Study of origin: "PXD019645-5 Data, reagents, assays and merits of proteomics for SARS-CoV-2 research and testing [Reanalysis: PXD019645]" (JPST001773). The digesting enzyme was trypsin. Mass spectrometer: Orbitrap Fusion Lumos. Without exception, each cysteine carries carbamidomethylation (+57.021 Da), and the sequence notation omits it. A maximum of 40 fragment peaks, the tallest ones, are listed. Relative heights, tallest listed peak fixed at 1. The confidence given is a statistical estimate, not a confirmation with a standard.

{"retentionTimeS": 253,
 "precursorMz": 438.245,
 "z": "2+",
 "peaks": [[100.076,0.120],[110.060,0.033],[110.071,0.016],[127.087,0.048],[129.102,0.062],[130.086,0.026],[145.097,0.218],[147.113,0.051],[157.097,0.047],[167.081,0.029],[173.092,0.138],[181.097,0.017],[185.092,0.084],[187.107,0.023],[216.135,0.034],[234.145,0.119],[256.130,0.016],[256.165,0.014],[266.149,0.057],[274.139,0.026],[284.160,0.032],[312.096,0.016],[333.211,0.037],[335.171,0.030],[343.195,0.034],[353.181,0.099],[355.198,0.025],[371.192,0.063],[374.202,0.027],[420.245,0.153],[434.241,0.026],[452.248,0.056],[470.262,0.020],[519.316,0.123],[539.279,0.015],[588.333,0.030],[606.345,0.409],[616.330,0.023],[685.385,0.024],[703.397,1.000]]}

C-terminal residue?
The residue is lysine (K).

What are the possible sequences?
ATPSVSVSK (0.99)

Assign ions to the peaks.
147.113,y1
234.145,y2
333.211,y3
420.245,y4
519.316,y5
606.345,y6
703.397,y7
173.092,b2
129.102,y1-H2O
130.086,y1-NH3
216.135,y2-H2O
588.333,y6-H2O
685.385,y7-H2O
343.195,y7-H2O++
145.097,a2
157.097,int. PS-CO
167.081,int. PS-H2O
185.092,int. PS
187.107,int. SV
256.130,int. SVS-H2O
266.149,int. PSV-H2O
274.139,int. SVS
284.160,int. PSV
371.192,int. PSVS
470.262,int. PSVSV

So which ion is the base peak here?
m/z 703.397 is labelled y7, which refers to the last 7 residues (PSVSVSK), charge 1+.

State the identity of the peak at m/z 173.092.
m/z 173.092 is due to b2, that is, the first 2 residues (AT), charge 1+.

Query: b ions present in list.
b2.